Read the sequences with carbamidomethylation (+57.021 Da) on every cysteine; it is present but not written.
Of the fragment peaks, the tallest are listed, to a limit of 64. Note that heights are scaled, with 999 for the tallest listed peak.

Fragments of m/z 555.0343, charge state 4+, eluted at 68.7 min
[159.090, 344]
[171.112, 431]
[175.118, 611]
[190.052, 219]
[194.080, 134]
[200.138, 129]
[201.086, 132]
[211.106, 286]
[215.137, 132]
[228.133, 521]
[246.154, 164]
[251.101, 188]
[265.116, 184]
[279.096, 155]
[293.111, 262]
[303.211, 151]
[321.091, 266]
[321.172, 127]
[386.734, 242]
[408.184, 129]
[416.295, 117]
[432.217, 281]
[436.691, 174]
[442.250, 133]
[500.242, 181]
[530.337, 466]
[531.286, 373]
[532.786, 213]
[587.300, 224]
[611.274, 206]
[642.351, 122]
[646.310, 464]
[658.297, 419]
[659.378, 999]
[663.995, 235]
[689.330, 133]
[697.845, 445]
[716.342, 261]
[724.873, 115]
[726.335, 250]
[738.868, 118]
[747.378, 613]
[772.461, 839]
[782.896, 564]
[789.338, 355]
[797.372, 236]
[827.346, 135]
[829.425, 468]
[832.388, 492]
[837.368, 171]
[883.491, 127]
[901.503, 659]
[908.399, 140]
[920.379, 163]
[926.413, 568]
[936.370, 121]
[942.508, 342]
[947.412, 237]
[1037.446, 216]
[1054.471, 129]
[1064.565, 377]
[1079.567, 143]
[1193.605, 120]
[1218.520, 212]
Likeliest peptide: VQVERDPEAEYEIENLKR
Match confidence: 0.99
Mods: none
Monoisotopic mass: 2216.1073 Da
Precursor mass error: +0.3 ppm
Intensity explained: 36%
Bond coverage: 10 of 17
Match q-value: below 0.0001
Protein match: Periplakin (PPL, A0A671V0I1)
Species: Sparus aurata
Observed mass: 2216.108 Da
Order not fixed by the main ion series: V1-Q2, V3-A9
Fragment assignments:
  659.38 y5
  772.46 y6
  901.50 y7
  175.12 y1
  228.13 b2
  530.34 y4
  1064.57 y8
  211.11 b2-NH3
  386.73 y6++
  664.00 y16+++
  532.79 y8++
  500.24 int VERD
  303.21 y2
  442.25 y7-H2O++
  200.14 a2
  883.49 y7-H2O
  642.35 y5-NH3
  1193.61 y9
  416.30 y3

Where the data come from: The analysed material came from Sparus aurata. The digestion used trypsin. The mass spectrometer was Q Exactive.